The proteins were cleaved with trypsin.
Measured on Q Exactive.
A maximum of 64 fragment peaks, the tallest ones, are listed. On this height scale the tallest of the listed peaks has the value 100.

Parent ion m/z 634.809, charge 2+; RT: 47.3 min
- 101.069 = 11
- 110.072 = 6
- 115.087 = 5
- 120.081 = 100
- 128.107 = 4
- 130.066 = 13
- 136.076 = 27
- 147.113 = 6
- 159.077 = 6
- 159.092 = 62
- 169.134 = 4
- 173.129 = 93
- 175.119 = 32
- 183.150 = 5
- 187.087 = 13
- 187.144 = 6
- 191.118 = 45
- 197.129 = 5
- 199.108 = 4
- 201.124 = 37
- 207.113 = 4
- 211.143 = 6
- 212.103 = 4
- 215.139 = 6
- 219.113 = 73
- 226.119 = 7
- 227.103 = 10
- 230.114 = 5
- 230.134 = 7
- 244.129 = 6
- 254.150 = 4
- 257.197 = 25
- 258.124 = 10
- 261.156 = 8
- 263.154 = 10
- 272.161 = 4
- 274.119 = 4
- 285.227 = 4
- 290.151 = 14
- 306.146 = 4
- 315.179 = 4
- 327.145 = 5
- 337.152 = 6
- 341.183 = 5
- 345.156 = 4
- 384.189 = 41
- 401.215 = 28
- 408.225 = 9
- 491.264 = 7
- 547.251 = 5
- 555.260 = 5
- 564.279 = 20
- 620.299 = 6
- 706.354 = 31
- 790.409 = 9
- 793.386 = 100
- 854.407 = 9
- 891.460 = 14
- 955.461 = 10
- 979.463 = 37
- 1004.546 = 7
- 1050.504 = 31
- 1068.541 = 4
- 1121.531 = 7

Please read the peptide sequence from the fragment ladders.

Precursor: m/z 634.809; charge: 2+; neutral mass: 1267.603 Da.

The y series goes from the C-terminus, and its starting value is water plus a proton (19.018):
y1 175.119: +156.101 = R
y3 401.215: +226.096 = a gap (could be E + P, in either order)
y4 564.279: +163.064 = Y
y6 706.354: +142.075 = possibly A + A
y7 793.386: +87.032 = S
y8 979.463: +186.077 = W
y9 1050.504: +71.041 = A
y10 1121.531: +71.027 = A
Remainder from the last y ion to MH+: 147.08 = F

Reading the b ions from the N-terminus, with a proton (1.007) as the start:
b2 219.113: +218.106 = a gap (could be A + F, in either order)
b3 290.151: +71.038 = A

Sequence with mass gaps: FAAWS[gap 142.075]Y[gap 226.096]R.

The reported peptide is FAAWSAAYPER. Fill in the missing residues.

- AA: calculated 142.074, observed 142.075
- PE: calculated 226.095, observed 226.096
Whole peptide: calculated 1267.599 Da, measured 1267.603.

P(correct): 99%
Annotated peaks: immonium F at 120.081, immonium Y at 136.076, internal-SA at 159.077, immonium W at 159.092, y_1 at 175.119, a_2 at 191.118, internal-PE-CO at 199.108, internal-SAA-H2O at 212.103, b_2 at 219.113, internal-PE at 227.103, internal-SAA at 230.114, internal-AW at 258.124, internal-WS at 274.119, b_3 at 290.151, internal-AAY at 306.146, internal-AWS-H2O at 327.145, internal-AWS at 345.156, y_3-NH3 at 384.189, y_3 at 401.215, y_4-NH3 at 547.251, y_4 at 564.279, y_6 at 706.354, y_7 at 793.386, y_8 at 979.463, y_9 at 1050.504, y_10 at 1121.531
Probable second peptide in the scan: TVITGIEM[+15.9949]FNK (2+), giving y_1 at 147.113, b_2 at 201.124, y_2 at 261.156, y_3 at 408.225, y_4 at 555.260, y_7 at 854.407, y_8 at 955.461, y_9 at 1068.541